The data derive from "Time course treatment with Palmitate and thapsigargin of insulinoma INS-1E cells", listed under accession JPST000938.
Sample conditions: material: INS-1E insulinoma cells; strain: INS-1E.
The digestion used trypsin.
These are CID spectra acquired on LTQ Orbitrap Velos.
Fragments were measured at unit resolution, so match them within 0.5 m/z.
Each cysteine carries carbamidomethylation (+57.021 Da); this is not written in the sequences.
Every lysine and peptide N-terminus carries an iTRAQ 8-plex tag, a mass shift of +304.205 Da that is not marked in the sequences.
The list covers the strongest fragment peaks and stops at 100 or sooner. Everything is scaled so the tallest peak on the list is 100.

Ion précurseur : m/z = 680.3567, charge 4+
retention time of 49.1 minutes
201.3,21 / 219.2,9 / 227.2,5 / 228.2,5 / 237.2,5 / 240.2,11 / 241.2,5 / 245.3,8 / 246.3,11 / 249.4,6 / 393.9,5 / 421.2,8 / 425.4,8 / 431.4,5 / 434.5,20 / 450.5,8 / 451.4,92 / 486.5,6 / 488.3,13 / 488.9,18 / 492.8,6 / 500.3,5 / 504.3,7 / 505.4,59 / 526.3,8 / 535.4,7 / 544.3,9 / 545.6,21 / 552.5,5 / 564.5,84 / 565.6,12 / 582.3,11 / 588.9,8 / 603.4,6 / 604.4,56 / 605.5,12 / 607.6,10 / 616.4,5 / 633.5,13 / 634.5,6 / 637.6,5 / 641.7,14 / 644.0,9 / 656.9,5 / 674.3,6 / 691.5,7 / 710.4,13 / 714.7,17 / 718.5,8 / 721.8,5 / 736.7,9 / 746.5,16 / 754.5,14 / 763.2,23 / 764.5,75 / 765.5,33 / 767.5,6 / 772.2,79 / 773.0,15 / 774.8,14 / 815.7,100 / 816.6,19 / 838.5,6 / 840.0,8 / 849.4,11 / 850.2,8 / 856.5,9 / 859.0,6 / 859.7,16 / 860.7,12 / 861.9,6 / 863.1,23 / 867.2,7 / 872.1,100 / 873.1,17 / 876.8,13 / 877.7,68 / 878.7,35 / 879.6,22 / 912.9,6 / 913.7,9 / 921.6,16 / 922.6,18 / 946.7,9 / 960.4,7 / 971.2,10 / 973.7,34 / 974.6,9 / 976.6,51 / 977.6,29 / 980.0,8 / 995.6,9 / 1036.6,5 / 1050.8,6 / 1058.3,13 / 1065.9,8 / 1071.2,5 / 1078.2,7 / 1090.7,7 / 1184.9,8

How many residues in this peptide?
Length: 18 residues.

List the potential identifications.
1. EAVCIVLSDDTCSDEKIR (confidence 90%)

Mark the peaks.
[(872.1, "y12²⁺"), (815.7, "y11²⁺"), (772.2, "y10²⁺"), (764.5, "b4"), (877.7, "b13²⁺ or b5"), (505.4, "b2"), (604.4, "b3"), (976.6, "b6"), (765.5, "b4 M+1"), (977.6, "b6 M+1"), (863.1, "y12-H2O²⁺"), (434.5, "b1"), (714.7, "y9²⁺"), (746.5, "b4-H2O"), (921.6, "y13²⁺"), (754.5, "b11²⁺"), (1058.3, "y15²⁺"), (605.5, "b3 M+1"), (544.3, "y11³⁺"), (425.4, "y4²⁺"), (526.3, "y6²⁺"), (656.9, "y8²⁺")]

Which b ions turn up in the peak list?
b1, b2, b3, b4, b6 and b11.

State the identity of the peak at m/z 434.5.
The peak at m/z 434.5 belongs to b1, i.e. the first residue (E), charge 1+.